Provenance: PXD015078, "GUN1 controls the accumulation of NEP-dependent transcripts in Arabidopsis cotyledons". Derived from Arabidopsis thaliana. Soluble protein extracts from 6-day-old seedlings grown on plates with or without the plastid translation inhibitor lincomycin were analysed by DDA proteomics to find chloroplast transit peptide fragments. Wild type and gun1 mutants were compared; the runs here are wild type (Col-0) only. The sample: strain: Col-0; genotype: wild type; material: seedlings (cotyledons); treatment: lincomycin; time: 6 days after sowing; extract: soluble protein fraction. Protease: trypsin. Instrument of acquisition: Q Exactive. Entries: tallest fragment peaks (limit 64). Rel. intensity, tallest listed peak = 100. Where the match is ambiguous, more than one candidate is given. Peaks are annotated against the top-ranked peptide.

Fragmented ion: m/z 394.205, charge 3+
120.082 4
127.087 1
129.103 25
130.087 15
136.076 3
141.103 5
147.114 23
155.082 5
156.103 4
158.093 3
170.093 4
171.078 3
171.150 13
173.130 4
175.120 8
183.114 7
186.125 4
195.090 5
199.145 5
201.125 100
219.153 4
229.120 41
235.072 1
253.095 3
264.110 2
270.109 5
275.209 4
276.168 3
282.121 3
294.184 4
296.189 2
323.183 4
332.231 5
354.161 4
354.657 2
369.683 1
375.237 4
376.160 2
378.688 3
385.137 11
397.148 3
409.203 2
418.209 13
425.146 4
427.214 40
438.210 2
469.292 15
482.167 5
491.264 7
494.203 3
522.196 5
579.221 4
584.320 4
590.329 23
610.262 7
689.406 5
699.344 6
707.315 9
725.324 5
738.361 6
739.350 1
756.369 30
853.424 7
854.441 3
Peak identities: 147.114 y1 +K; 275.209 y2 +K; 332.231 y3 +G; 469.292 y4 +H; 584.320 y5 +D; 699.344 y6 +D; 756.369 y7 +G; 378.688 y7^2; 853.424 y8 +P; 427.214 y8^2; 229.120 b2 +DL; 129.103 y1-18; 130.087 y1-17; 738.361 y7-18; 369.683 y7-18^2; 418.209 y8-18^2; 201.125 a2; 127.087 int PG-28; 155.082 int PG; 186.125 int GK; 195.090 int HG; 253.095 int DH; 270.109 int PGD; 323.183 int HGK; 385.137 int PGDD; 425.146 int GDDH; 438.210 int DHGK; 522.196 int PGDDH; 579.221 int PGDDHG
Putative peptide: DLVPGDDHGKK (confident, 99%)
Modifications: none; Share of listed intensity explained: 70%; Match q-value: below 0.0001